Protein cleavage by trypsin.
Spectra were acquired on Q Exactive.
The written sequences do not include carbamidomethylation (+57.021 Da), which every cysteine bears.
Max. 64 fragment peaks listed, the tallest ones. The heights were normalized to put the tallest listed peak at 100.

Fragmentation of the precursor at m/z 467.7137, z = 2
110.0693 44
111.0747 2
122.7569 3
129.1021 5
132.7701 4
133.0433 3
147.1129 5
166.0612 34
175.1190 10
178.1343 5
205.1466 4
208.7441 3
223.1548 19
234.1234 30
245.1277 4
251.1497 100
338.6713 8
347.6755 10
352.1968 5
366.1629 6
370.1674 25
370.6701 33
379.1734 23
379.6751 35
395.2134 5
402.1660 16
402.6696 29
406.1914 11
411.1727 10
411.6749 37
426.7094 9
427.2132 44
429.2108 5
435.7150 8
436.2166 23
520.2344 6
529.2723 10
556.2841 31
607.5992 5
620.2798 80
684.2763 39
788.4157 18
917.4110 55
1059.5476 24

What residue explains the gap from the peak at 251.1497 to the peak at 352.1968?
The separation is 101.0471, consistent with threonine (T) at residue mass 101.0477.

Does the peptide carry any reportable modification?
Yes, it has oxidation on M4 and oxidation on M5.

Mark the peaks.
mz,ion
110.0693,H immonium
175.1190,y1
223.1548,a2
251.1497,b2
352.1968,b3
379.1734,y6-CH4SO(2+)
402.1660,y6-H2O(2+)
411.1727,y6(2+)
435.7150,p-CH4SO(2+)
620.2798,y5-CH4SO
684.2763,y5

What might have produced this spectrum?
1. LHTM(ox)M(ox)NR: 98%

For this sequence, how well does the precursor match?
By calculation the m/z is 467.7153, which means an error of -3.4 ppm.

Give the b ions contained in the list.
b2 and b3.

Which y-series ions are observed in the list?
y1, y5 and y6.

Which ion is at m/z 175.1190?
m/z 175.1190 is labelled y1, which refers to the last residue (R), charge 1+.